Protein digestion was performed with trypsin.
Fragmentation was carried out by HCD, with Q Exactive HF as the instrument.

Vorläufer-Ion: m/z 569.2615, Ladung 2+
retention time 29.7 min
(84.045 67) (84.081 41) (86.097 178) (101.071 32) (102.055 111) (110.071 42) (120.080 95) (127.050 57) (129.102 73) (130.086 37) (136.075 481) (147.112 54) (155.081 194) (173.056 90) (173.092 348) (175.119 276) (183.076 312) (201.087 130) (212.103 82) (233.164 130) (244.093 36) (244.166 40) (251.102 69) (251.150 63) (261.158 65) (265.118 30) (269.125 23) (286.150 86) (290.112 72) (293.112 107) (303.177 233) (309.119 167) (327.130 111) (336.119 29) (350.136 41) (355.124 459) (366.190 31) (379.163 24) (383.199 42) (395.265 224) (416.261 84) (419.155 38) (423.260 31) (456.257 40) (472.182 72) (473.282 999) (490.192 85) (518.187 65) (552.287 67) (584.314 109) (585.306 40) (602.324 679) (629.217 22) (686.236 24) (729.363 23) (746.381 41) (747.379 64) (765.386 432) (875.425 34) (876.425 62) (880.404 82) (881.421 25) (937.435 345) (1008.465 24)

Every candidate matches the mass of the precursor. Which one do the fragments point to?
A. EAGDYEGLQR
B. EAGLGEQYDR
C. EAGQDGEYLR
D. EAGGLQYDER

A, that is, EAGDYEGLQR.

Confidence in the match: 99%
Annotated peaks:
y4: 473.282
y5: 602.324
immonium Y: 136.075
b4-H2O: 355.124
y6: 765.386
a2: 173.092
y8: 937.435
b2-H2O: 183.076
y1: 175.119
y2: 303.177
immonium L/I: 86.097
b2: 201.087
a1: 102.055
y5-H2O: 584.314
internal YE: 293.112
internal GD: 173.056
y2-NH3: 286.150
y3: 416.261
immonium E-H2O: 84.045
b5-H2O: 518.187
y6-H2O: 747.379
y6++: 383.199
internal YEG: 350.136
y4-NH3: 456.257
internal AGD: 244.093
immonium Q: 101.071
internal YE-CO: 265.118
internal GDY: 336.119
y9: 1008.465